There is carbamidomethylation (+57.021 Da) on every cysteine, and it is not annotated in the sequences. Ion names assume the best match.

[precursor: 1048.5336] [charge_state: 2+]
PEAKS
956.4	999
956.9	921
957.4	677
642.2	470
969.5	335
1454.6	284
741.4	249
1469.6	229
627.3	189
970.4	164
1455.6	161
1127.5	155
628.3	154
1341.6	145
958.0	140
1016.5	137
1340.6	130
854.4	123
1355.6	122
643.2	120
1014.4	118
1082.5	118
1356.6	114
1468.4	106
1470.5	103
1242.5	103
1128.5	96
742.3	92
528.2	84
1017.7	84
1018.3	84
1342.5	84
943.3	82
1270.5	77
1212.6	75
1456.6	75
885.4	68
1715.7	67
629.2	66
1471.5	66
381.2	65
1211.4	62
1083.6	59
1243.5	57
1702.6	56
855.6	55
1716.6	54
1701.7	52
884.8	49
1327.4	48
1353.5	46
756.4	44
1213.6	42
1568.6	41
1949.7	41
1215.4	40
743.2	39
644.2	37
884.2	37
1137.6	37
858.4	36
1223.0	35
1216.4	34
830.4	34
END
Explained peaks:
y3 +YAK	381.2
y4 +F	528.2
y5 +N	642.2
y6 +V	741.4
y7 +L	854.4
y8 +D	969.5
y9 +L	1082.5
y10 +E	1211.4
y11 +E	1340.6
y12 +E	1469.6
y14 +TM	1701.7
y16 2+ +PL	956.4
b6	627.3
b7 +E	756.4
b8 +E	885.4
b9 +E	1014.4
b10 +L	1127.5
b11 +D	1242.5
b12 +L	1355.6
b13 +V	1454.6
b14 +N	1568.6
b15 +F	1715.7
y5 M+1	643.2
y6 M+1	742.3
y7 M+1	855.6
y8 M+1	970.4
y9 M+1	1083.6
b10 M+1	1128.5
b11 M+1	1243.5
b12 M+1	1356.6
b13 M+1	1455.6
y12 M+1	1470.5
y14 M+1	1702.6
b15 M+1	1716.6
Proposed peptide: AIPLTMEEELDLVNFYAK (very high, 99%)
Elemental formula: C96H150N20O30S
Theoretical neutral mass: 2095.0547 Da
Explained intensity: 60%
Protein's organism: Saccharomyces cerevisiae
Stretches of unproven order: A1-I2, P3-L4, T5-M6, Y16-K18

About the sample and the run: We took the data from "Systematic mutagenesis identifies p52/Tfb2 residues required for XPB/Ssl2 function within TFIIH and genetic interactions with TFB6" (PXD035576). Organism: Saccharomyces cerevisiae. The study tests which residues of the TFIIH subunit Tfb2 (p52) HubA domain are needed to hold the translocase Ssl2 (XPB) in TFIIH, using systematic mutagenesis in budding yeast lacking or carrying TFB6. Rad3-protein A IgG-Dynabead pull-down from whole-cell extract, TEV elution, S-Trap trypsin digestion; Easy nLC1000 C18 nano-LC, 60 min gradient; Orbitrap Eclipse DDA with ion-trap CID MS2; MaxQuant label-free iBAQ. The proteins underwent trypsin digestion. The mass spectrometer used for acquisition was Orbitrap Eclipse. Fragment masses are of low resolution, good to about 0.5 m/z.